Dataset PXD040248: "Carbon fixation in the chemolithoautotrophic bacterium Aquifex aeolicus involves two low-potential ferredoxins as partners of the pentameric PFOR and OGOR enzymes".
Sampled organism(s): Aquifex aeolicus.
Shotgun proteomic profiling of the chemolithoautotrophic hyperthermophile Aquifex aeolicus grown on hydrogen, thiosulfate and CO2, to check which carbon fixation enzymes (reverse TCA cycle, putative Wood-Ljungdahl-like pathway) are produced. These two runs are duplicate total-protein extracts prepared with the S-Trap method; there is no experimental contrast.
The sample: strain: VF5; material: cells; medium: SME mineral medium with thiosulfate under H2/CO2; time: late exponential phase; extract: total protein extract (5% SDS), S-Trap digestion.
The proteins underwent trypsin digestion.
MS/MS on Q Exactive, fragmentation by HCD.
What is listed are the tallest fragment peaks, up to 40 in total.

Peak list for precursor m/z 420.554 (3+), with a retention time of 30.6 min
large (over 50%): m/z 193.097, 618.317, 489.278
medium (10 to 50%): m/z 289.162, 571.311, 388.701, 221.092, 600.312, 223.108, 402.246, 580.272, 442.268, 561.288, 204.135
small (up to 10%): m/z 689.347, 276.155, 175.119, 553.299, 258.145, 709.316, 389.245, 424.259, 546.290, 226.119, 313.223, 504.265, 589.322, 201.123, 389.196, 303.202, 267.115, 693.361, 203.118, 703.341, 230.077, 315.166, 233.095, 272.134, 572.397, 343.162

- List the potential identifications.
  KALEEAGGDIEK
Match confidence: 99%

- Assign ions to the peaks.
  m/z 230.077: int(GGD)
m/z 258.145: y(2)-H2O+
m/z 276.155: y(2)+
m/z 313.223: b(3)+
m/z 343.162: int(GGDI)
m/z 389.245: y(3)+
m/z 424.259: b(4)-H2O+
m/z 442.268: b(4)+
m/z 504.265: y(4)+
m/z 553.299: b(5)-H2O+
m/z 561.288: y(5)+
m/z 571.311: b(5)+
m/z 618.317: y(6)+
m/z 689.347: y(7)+

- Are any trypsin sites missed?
  After K1; 1 in total.

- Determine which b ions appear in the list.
  b3, b4 and b5.